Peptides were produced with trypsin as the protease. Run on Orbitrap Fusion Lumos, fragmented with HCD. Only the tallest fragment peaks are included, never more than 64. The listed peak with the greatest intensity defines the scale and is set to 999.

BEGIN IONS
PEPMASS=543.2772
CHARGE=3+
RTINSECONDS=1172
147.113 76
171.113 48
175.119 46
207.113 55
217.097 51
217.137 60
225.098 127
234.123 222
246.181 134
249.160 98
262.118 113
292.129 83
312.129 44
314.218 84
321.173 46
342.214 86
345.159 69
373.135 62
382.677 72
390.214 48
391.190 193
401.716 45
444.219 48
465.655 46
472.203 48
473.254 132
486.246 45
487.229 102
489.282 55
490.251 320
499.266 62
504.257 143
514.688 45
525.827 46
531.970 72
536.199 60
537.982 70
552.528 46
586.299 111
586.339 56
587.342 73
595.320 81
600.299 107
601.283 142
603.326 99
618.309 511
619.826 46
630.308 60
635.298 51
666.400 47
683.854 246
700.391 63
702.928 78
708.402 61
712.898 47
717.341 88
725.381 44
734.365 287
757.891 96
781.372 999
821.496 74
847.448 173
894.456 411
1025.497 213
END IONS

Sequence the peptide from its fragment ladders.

A precursor at m/z 543.2772 with charge 3+ means a neutral mass of 1626.810 Da.

y ladder from the C-terminus, baseline water + proton = 19.018:
y1 147.113: +128.095 = K
y2 246.181: +99.068 = V
y4 490.251: +244.070 = maybe D + E, or M(+15.99) + P; order not shown
y5 618.309: +128.058 = Q
y6 781.372: +163.063 = Y
y7 894.456: +113.084 = L/I
y8 1025.497: +131.041 = M
Step from the final y ion to the whole peptide (MH+): 602.32 = residues left unassigned

The b ions, taken from the N-terminus, build up from a proton (1.007):
b2 262.118: +261.111 = maybe F + N; order not shown
b? 504.257: +242.139 = maybe E + L/I, or K + N; order not shown
b? 603.326: +99.069 = V
b? 734.365: +131.039 = M
b? 847.448: +113.083 = L/I

Putting the steps together: {261.111}{242.139}VMLYQ{244.070}VK. This is not a full sequence. Each L may be isoleucine.

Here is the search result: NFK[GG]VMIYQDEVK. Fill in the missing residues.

- NF: calculated 261.111, observed 261.111
- K[GG]: calculated 242.138, observed 242.139
- DE: calculated 244.070, observed 244.070
Peptide mass: 1626.808 Da (calculated).

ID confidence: secure
Peaks accounted for: 781.372 y_6+, 618.309 y_5+, 894.456 y_7+, 490.251 y_4+, 734.365 b_5+, 683.854 y_10++, 234.123 a_2+, 1025.497 y_8+, 391.190 y_6++, 847.448 b_6+, 504.257 b_3+, 601.283 y_5-NH3+, 246.181 y_2+, 473.254 int(K[GG]VM), 262.118 b_2+, 586.299 b_4-NH3+, 600.299 y_5-H2O+, 487.229 b_3-NH3+, 603.326 b_4+, 717.341 b_5-NH3+, 342.214 int(K[GG]V), 314.218 int(K[GG]V-CO), 292.129 int(YQ), 147.113 y_1+, 382.677 y_6-NH3++, 373.135 int(QDE), 536.199 int(YQDE), 586.339 int(K[GG]VMI), 489.282 int(FK[GG]V), 390.214 int(FK[GG]), 472.203 int(QDEV), 486.246 b_3-H2O+